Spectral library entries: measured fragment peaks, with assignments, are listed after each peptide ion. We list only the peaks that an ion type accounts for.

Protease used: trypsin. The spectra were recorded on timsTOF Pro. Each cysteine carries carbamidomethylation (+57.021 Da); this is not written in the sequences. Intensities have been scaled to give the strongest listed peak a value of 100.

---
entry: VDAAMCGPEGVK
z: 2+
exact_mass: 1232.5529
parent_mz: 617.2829
peakList:
  215.101: 4  # b(2)
  258.108: 3  # int DAA
  284.121: 2  # int GPE
  286.138: 19  # b(3)
  303.201: 7  # y(3)
  341.145: 6  # int GPEG
  357.171: 8  # b(4)
  383.191: 2  # int PEGV
  432.245: 2  # y(4)
  444.154: 5  # int CGPE
  511.291: 3  # y(5)-H2O
  529.296: 24  # y(5)
  568.307: 2  # y(6)-H2O
  586.318: 58  # y(6)
  728.335: 6  # y(7)-H2O
  729.319: 5  # y(7)-NH3
  746.348: 100  # y(7)
  877.389: 66  # y(8)
  948.424: 39  # y(9)
  988.390: 2  # b(10)
  1019.463: 39  # y(10)
  1116.472: 3  # y(11)-H2O
  1134.490: 27  # y(11)
Certainty: very high

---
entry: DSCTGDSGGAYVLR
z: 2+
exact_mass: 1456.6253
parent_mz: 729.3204
peakList:
  345.082: 15  # b(3)-H2O
  363.096: 8  # b(3)
  387.270: 10  # y(3)
  434.131: 11  # int CTGD
  503.159: 8  # b(5)-H2O
  521.163: 5  # b(5)
  548.274: 7  # y(11)++
  619.286: 5  # y(12)-H2O++
  678.393: 32  # y(6)
  720.806: 6  # prec-NH3++
  723.220: 4  # b(7)
  735.414: 22  # y(7)
  822.446: 100  # y(8)
  937.471: 47  # y(9)
  976.481: 12  # y(10)-H2O
  994.493: 87  # y(10)
  1077.524: 8  # y(11)-H2O
  1095.537: 57  # y(11)
  1255.568: 28  # y(12)
Certainty: very high

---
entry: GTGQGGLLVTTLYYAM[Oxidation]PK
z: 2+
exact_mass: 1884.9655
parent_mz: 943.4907
peakList:
  462.240: 3  # y(4)
  553.272: 7  # b(7)-H2O
  571.283: 8  # b(7)
  625.299: 10  # y(5)
  656.371: 2  # a(8)
  666.354: 15  # b(8)-H2O
  684.366: 13  # b(8)
  765.424: 11  # b(9)-H2O
  783.434: 11  # b(9)
  788.359: 7  # y(6)
  901.449: 3  # y(7)
  934.478: 7  # prec-H2O++
  1002.501: 4  # y(8)
  1103.542: 19  # y(9)
  1202.610: 6  # y(10)
  1315.697: 4  # y(11)
  1542.819: 2  # y(14)
  1670.881: 7  # y(15)
  1709.886: 3  # y(16)-H2O
  1727.903: 3  # y(16)
  1885.969: 100  # prec
Certainty: very high

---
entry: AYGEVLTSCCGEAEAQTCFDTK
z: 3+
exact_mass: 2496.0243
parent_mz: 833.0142
peakList:
  292.126: 18  # b(3)
  387.151: 16  # int GEAE
  492.245: 25  # y(4)-H2O
  520.238: 23  # b(5)
  633.327: 31  # b(6)
  670.292: 30  # y(5)
  678.789: 22  # y(12)++
  734.361: 24  # b(7)
  771.336: 64  # y(6)
  838.819: 31  # y(14)++
  882.369: 20  # y(7)-NH3
  899.392: 100  # y(7)
  932.861: 19  # y(16)++
  970.434: 39  # y(8)
  1170.501: 21  # y(10)
  1356.560: 18  # y(12)
Certainty: very high

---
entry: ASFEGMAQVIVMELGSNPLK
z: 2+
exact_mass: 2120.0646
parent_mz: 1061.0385
peakList:
  357.247: 10  # y(3)
  360.157: 3  # int VME
  407.191: 6  # a(4)
  435.191: 4  # b(4)
  465.182: 4  # int FEGM
  474.191: 5  # b(5)-H2O
  492.208: 5  # b(5)
  595.251: 5  # a(6)
  605.236: 11  # b(6)-H2O
  615.347: 17  # y(6)
  623.249: 9  # b(6)
  694.286: 14  # b(7)
  728.427: 9  # y(7)
  804.335: 5  # b(8)-H2O
  822.341: 18  # b(8)
  857.466: 23  # y(8)
  903.404: 10  # b(9)-H2O
  921.411: 19  # b(9)
  988.509: 32  # y(9)
  1016.476: 6  # b(10)-H2O
  1034.500: 15  # b(10)
  1087.574: 14  # y(10)
  1133.556: 10  # b(11)
  1200.664: 26  # y(11)
  1299.726: 14  # y(12)
  1427.791: 9  # y(13)
  2121.073: 100  # prec
Certainty: very high